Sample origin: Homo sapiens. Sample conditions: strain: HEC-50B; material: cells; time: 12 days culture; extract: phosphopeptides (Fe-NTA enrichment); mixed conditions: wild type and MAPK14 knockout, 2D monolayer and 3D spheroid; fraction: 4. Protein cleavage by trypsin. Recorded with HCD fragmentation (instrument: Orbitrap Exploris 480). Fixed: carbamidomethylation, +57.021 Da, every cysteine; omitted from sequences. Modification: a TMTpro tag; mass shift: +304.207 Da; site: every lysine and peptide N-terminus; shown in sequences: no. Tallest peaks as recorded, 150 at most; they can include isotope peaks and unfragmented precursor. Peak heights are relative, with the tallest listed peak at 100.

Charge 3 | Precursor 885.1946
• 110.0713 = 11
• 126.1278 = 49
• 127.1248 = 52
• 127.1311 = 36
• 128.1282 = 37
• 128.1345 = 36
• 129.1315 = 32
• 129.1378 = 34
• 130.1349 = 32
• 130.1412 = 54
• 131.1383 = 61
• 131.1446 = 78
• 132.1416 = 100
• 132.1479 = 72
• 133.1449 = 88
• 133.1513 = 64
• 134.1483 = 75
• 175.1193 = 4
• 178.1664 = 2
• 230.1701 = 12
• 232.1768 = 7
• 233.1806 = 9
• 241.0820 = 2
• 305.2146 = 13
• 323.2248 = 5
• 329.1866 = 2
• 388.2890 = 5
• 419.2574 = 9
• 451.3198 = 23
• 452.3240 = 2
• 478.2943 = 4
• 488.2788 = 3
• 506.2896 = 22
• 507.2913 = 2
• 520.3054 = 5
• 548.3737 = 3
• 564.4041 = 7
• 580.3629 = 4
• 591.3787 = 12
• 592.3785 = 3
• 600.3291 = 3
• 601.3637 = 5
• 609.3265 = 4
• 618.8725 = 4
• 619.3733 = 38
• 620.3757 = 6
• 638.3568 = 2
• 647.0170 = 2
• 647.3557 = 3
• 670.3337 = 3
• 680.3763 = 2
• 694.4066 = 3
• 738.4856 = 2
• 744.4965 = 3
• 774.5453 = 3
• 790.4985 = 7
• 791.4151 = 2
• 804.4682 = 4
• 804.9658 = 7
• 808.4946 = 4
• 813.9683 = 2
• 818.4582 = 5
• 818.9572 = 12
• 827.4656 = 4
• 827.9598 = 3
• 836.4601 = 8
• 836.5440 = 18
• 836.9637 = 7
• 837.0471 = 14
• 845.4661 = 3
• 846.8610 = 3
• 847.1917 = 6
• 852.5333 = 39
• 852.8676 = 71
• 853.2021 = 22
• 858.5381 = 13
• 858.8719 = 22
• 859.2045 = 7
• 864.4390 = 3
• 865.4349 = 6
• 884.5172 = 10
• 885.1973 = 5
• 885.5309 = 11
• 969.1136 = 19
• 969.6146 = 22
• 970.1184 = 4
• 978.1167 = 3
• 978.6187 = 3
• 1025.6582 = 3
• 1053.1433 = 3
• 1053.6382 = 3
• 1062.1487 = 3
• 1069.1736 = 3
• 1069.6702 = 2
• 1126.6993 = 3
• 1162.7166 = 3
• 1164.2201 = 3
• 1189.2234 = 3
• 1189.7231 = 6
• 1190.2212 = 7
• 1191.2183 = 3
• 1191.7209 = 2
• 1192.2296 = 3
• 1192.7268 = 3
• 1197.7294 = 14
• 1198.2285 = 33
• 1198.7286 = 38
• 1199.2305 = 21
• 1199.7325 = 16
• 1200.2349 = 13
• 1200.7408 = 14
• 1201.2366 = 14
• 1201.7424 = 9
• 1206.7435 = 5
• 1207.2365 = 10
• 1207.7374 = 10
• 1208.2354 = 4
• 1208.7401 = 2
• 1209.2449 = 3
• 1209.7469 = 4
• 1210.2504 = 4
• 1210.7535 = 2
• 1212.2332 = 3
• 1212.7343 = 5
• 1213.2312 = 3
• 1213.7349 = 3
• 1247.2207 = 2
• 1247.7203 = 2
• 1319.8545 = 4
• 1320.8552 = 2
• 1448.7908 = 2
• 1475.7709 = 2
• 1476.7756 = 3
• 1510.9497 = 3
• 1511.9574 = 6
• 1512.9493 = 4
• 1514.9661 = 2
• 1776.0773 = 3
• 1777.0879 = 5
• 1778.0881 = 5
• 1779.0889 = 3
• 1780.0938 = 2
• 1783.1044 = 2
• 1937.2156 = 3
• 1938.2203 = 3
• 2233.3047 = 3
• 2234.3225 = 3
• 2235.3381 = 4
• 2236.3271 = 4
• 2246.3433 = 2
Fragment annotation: 451.32 (y1 +K) | 580.36 (y2 +E) | 790.50 (y4 +PI) | 1319.85 (y6 +PK) | 738.49 (y7++ +R) | 836.54 (y9++ +PV) | 419.26 (b1 +N) | 506.29 (b2 +S) | 619.37 (b3 +I) | 1937.22 (y12-H3PO4) | 969.11 (y12-H3PO4++) | 1025.66 (y13-H3PO4++) | 1069.17 (y14-H3PO4++) | 488.28 (b2-H2O) | 601.36 (b3-H2O) | 618.87 (b9-H3PO4++) | 1053.14 (b14-H3PO4++) | 478.29 (a2) | 591.38 (a3) | 852.53 (precursor-H3PO4+++) | 885.20 (precursor+++) | 305.21 (intact tag) | 126.13 (reporter ion) | 127.12 (reporter ion) | 127.13 (reporter ion) | 128.13 (reporter ion) | 128.13 (reporter ion) | 129.13 (reporter ion) | 129.14 (reporter ion) | 130.13 (reporter ion) | 130.14 (reporter ion) | 131.14 (reporter ion) | 131.14 (reporter ion) | 132.14 (reporter ion) | 132.15 (reporter ion) | 133.14 (reporter ion) | 133.15 (reporter ion) | 134.15 (reporter ion) | 452.32 (y1 13C) | 507.29 (b2 13C) | 592.38 (a3 13C) | 620.38 (b3 13C) | 837.05 (y9++ 13C) | 852.87 (precursor-H3PO4+++ 13C) | 853.20 (precursor-H3PO4+++ 13C2) | 885.53 (precursor+++ 13C) | 969.61 (y12-H3PO4++ 13C) | 970.12 (y12-H3PO4++ 13C2) | 1053.64 (b14-H3PO4++ 13C) | 1069.67 (y14-H3PO4++ 13C) | 1320.86 (y6 13C) | 1938.22 (y12-H3PO4 13C)
Ranked matches:
1) NSIPVS[Phospho]PVRPKPIEK (prob. 99%)
Modifications: phosphorylation on S6 | Chemical formula: C99[13C]21H205N24[15N]6O33P | Calculated mass: 2652.5550 Da | Precursor error: +2.6 ppm | Explained intensity: 70% | Cleavages seen: 9 of 14 | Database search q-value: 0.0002 | Precursor neutral mass: 2652.562 Da